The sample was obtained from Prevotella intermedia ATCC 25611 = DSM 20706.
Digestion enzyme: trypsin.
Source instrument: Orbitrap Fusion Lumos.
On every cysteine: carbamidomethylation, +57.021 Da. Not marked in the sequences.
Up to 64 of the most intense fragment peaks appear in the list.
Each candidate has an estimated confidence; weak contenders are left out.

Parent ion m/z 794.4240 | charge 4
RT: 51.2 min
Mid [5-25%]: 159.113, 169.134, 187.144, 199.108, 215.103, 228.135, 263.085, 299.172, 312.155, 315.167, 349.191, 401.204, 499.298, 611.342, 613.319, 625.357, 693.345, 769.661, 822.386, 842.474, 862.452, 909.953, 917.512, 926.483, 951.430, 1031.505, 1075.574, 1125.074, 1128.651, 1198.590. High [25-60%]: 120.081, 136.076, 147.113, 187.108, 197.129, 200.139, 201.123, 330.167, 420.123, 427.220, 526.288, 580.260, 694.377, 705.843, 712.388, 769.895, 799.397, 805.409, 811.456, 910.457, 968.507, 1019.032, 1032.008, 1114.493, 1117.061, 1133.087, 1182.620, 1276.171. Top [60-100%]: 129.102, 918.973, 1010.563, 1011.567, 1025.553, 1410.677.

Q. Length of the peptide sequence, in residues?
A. Residue count: 29.

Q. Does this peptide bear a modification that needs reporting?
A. The answer is no.

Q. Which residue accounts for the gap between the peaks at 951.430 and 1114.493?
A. Gap 163.063: tyrosine (Y), residue mass 163.063.

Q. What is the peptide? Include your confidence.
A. VPTLDVSVVDLTVNLAKPAKYEEICAAMK 0.99

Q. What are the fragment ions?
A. y1 147.113 | y3 349.191 | y5 580.260 | y6 693.345 | y7 822.386 | y8 951.430 | y9 1114.493 | y12 1410.677 | y12 2+ 705.843 | y13 2+ 769.895 | y14 2+ 805.409 | y16 2+ 918.973 | y17 2+ 968.507 | y18 2+ 1019.032 | y19 2+ 1075.574 | y20 2+ 1133.087 | y21 2+ 1182.620 | y28 4+ 769.661 | b2 197.129 | b5 526.288 | b6 625.357 | b7 712.388 | b8 811.456 | b10 1025.553 | y1-H2O 129.102 | y16-NH3 2+ 910.457 | b7-H2O 694.377 | a2 169.134 | internal VS-CO 159.113 | internal VS 187.108 | internal PT 199.108 | internal AK 200.139 | internal TV 201.123 | internal DV 215.103 | internal NL 228.135 | internal NLA 299.172 | internal TLD-H2O 312.155 | internal TVN 315.167 | internal TLD 330.167 | internal DVSV 401.204 | internal PTLD 427.220 | internal PTLDVS 613.319 | imm Y 136.076